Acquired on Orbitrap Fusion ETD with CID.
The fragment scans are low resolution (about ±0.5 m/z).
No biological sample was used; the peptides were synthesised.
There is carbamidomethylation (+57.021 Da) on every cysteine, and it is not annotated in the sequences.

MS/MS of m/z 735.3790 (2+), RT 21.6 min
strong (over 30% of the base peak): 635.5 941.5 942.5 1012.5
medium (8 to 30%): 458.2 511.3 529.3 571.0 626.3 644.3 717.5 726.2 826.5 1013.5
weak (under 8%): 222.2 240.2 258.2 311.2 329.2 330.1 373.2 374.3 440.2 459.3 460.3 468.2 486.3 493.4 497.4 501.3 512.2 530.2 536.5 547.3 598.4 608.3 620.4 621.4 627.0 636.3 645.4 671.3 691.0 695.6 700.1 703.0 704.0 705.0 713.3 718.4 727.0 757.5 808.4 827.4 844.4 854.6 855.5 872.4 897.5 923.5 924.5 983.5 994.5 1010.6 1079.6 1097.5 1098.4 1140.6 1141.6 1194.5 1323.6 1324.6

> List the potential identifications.
1. AEEKAPSLPSSPEK (confidence 99%)

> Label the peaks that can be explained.
373.2 (y3 +PEK), 644.3 (y6 +PSS), 757.5 (y7 +L), 844.4 (y8 +S), 941.5 (y9 +P), 1012.5 (y10 +A), 1140.6 (y11 +K), 571.0 (y11^2), 635.5 (y12^2 +E), 330.1 (b3 +AEE), 458.2 (b4 +K), 529.3 (b5 +A), 626.3 (b6 +P), 713.3 (b7 +S), 826.5 (b8 +L), 1010.6 (b10 +PS), 1097.5 (b11 +S), 1323.6 (b13 +PE), 258.2 (y2-H2O), 511.3 (b5-H2O), 808.4 (b8-H2O), 598.4 (a6), 726.2 (precursor-H2O^2), 459.3 (b4 iso1), 645.4 (y6 iso1), 942.5 (y9 iso1), 1013.5 (y10 iso1), 1098.4 (b11 iso1), 1141.6 (y11 iso1), 1324.6 (b13 iso1)

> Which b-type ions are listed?
b3, b4, b5, b6, b7, b8, b10, b11 and b13.

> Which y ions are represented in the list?
y3, y6, y7, y8, y9, y10, y11 and y12.

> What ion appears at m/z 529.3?
You are looking at b5 at m/z 529.3, which corresponds to the first 5 residues (AEEKA), charge 1+.